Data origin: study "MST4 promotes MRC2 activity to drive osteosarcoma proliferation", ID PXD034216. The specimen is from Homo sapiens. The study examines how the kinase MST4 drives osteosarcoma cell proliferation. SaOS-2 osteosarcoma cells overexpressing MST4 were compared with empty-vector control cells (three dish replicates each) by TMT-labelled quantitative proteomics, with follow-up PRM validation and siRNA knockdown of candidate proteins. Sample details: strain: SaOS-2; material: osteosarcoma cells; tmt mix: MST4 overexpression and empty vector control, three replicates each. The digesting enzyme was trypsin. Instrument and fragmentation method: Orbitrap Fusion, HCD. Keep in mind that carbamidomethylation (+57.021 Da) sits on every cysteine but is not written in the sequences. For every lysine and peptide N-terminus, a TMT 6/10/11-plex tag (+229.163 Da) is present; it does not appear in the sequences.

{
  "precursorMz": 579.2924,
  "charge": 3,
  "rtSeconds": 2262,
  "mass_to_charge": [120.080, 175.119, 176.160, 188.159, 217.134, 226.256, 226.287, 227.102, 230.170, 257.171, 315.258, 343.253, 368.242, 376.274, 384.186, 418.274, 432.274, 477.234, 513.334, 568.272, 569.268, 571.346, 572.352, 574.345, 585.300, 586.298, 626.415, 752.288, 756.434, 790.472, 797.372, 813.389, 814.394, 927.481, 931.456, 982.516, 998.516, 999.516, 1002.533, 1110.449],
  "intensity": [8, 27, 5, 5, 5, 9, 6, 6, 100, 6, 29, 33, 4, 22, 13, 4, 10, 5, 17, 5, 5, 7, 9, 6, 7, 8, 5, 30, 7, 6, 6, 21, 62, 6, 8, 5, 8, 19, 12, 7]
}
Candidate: SCCDPFNIHK - high
Elemental formula: C69[13C]8H120N18[15N]2O21S2
Calculated monoisotopic mass: 1734.8587 Da
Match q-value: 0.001
Protein match: ARL14 effector protein (ARL14EP, Q8N8R7)
Measured neutral mass: 1734.855 Da
Peaks accounted for: 230.170 (cleaved tag); 752.288 (b4); 376.274 (y1); 513.334 (y2); 120.080 (imm(F)); 1110.449 (b7); 257.171 (y2(2+)); 626.415 (y3); 477.234 (b2)